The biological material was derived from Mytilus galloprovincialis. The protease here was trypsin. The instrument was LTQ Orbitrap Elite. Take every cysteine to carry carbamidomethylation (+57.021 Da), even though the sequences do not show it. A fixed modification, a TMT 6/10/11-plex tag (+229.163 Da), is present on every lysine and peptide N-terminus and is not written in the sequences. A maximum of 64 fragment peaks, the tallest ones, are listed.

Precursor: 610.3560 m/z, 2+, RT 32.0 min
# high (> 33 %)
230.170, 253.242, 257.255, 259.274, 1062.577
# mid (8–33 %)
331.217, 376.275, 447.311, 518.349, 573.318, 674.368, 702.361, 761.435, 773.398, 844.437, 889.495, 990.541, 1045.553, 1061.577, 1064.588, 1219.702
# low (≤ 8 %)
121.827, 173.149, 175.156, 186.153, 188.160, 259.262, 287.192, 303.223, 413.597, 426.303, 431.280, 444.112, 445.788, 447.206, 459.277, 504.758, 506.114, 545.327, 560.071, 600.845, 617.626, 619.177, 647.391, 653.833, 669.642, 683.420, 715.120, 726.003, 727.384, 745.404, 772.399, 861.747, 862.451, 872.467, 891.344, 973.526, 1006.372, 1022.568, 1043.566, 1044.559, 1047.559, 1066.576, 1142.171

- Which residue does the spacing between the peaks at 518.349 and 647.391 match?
  The residue mass of glutamate (E) is 129.043, which matches the gap of 129.042.

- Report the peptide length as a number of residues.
  Number of residues: 7.

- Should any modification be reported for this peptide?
  None to report.

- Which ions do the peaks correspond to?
  y(1)	376.28
y(2)	447.31
y(3)	518.35
y(4)	647.39
y(5)	761.44
y(6)	889.50
b(1)	331.22
b(2)	459.28
b(3)	573.32
b(4)	702.36
b(5)	773.40
b(6)	844.44
y(6)-NH3	872.47
a(1)	303.22
a(2)	431.28
a(3)	545.33
a(4)	674.37
a(5)	745.40
precursor	1219.70
whole tag	230.17

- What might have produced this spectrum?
  1) TQNEAAK: almost certain, 99%

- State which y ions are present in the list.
  y1, y2, y3, y4, y5 and y6.

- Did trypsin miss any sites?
  Count: 0.

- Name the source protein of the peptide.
  VWFA domain-containing protein (MGAL_10B052808, A0A8B6CB10), residues 168 to 174.

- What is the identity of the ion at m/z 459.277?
  The annotation at m/z 459.277 is b(2), which stands for the first 2 residues (TQ), charge 1+.